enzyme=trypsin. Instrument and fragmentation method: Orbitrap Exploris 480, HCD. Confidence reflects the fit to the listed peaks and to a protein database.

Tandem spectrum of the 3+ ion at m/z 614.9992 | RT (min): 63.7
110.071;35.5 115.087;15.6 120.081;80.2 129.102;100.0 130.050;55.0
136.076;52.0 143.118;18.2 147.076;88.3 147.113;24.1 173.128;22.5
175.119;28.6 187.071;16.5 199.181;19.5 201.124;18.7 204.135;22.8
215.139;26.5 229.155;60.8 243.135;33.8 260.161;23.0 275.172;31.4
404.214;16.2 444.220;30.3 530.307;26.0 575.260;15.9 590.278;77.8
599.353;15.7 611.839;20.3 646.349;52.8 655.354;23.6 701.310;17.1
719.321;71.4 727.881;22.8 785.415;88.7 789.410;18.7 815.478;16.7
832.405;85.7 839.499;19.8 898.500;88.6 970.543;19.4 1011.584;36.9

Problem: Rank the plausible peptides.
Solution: KATQGLADLILEGEEAGK [99%]

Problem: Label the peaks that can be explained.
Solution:
mz,ion
129.102,y1-H2O
147.113,y1
204.135,y2
275.172,y3
404.214,y4
590.278,y6
599.353,b6
701.310,y7-H2O
719.321,y7
785.415,b8
832.405,y8
898.500,b9
1011.584,b10

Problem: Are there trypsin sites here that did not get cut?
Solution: Cleavage was missed after K1, for a total of 1.

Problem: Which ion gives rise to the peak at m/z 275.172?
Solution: The peak at m/z 275.172 belongs to y3, i.e. the last 3 residues (AGK), charge 1+.

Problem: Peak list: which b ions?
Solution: b6, b8, b9 and b10.